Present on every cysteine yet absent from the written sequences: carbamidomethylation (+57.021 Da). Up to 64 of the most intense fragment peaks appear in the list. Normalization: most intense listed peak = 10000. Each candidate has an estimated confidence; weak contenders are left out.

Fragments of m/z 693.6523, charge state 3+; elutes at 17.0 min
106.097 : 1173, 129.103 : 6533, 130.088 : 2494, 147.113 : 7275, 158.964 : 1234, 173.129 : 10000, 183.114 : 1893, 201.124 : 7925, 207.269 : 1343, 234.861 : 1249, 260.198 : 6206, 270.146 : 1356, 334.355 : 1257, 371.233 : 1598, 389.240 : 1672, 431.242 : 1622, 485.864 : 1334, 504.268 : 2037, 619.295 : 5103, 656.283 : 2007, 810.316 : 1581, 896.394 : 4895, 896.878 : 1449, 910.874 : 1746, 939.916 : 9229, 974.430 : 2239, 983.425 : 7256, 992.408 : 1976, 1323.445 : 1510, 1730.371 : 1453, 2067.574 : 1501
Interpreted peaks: 147.113 -> y(1), 260.198 -> y(2), 389.240 -> y(3), 504.268 -> y(4), 619.295 -> y(5), 992.408 -> y(8), 896.394 -> y(15) 2+, 939.916 -> y(16) 2+, 983.425 -> y(17) 2+, 201.124 -> b(2), 129.103 -> y(1)-H2O, 130.088 -> y(1)-NH3, 371.233 -> y(3)-H2O, 974.430 -> y(17)-H2O 2+, 183.114 -> b(2)-H2O, 270.146 -> b(3)-H2O, 173.129 -> a(2)
Hits:
  LSSGNEENKKEEDN[Deamidated]DEIK (99%)
Modifications: deamidation on N14; Chemical formula: C83H135N23O39; Error: +3.0 ppm; Bond coverage: 9 of 17; Taxon: Homo sapiens; Order not shown by the fragments: G4-K10, E11-D13

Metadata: Biological source: Homo sapiens. Conditions of this sample: material: cell line. The peptides result from digestion with trypsin. Precursor fragmentation: HCD.